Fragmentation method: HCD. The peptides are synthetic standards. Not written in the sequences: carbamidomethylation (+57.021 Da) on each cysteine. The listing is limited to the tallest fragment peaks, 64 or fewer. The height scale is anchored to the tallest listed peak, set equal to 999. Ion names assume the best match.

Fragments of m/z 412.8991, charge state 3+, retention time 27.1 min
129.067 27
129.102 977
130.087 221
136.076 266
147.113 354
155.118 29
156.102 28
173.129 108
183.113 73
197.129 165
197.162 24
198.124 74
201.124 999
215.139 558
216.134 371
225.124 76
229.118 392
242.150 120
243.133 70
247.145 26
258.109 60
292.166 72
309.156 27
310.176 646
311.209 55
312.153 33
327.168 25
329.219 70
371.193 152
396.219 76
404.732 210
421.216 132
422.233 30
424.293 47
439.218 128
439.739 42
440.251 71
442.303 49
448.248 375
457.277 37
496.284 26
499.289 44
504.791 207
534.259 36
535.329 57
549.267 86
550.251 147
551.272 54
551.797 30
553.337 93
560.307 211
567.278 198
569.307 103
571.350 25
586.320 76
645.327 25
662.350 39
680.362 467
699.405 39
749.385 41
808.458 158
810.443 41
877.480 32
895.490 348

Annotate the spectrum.
- 147.113: y1
- 310.176: y2
- 439.218: y3
- 567.278: y4
- 680.362: y5
- 808.458: y6
- 404.732: y6^2+
- 895.490: y7
- 448.248: y7^2+
- 504.791: y8^2+
- 569.307: y9^2+
- 229.118: b2
- 129.102: y1-H2O
- 130.087: y1-NH3
- 292.166: y2-H2O
- 549.267: y4-H2O
- 550.251: y4-NH3
- 662.350: y5-H2O
- 396.219: y6-NH3^2+
- 877.480: y7-H2O
- 439.739: y7-NH3^2+
- 560.307: y9-H2O^2+
- 201.124: a2
- 198.124: internal SK-H2O
- 215.139: internal EL-CO
- 216.134: internal SK
- 225.124: internal EL-H2O
- 242.150: internal LQ
- 243.133: internal EL
- 258.109: internal QE
- 311.209: internal LSK-H2O
- 329.219: internal LSK
- 371.193: internal LQE
- 442.303: internal LSKL
- 457.277: internal SKLQ
- 499.289: internal KLQE
- 534.259: internal LQEY
- 136.076: immonium Y

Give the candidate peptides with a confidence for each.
{"VELSKLQEYK": "99%"}

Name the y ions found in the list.
y1, y2, y3, y4, y5, y6, y7, y8 and y9.

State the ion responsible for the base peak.
m/z 201.124 is assigned as a2, that is, the first 2 residues (VE), charge 1+, minus CO.